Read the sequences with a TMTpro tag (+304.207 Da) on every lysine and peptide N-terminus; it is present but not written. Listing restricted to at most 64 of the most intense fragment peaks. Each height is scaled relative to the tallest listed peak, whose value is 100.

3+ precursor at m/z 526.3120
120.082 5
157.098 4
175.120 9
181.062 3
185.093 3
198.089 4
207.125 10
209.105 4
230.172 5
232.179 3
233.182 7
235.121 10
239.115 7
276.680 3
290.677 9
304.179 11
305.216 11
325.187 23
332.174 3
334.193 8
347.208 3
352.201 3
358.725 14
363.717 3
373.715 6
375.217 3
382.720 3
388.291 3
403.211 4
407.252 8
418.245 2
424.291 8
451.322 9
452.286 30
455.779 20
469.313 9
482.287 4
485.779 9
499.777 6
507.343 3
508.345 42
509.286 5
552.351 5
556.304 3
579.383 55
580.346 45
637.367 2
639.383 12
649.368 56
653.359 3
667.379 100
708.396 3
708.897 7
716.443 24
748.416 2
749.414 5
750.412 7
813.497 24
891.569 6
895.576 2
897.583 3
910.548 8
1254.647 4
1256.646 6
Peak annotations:
immonium F	120.08
int. SP-CO	157.10
int. SP	185.09
int. PH-CO	207.13
int. HA	209.11
int. PH	235.12
whole tag	305.22
int. PPH	332.17
y4++	358.73
int. PPHA	403.21
y5++	407.25
a1	424.29
y1	451.32
b1	452.29
y6++	455.78
b6++	499.78
y2	508.35
a2	552.35
y3	579.38
b2	580.35
a3	639.38
b3-H2O	649.37
b3	667.38
y4	716.44
y5	813.50
y6	910.55
Candidate sequences:
- FQSPPHAGK (confident, 99%)
Mods: only the fixed ones
Theoretical neutral mass: 1575.9019 Da
Bond coverage: 8 of 8
Residues whose order the peaks leave open: none

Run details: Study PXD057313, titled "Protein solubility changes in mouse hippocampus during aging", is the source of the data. The sample material stems from Mus musculus. Conditions of this sample: run type: fraction series; material: hippocampus; fraction: 7. The digest was prepared with trypsin. Run on Orbitrap Exploris 480, fragmented with HCD.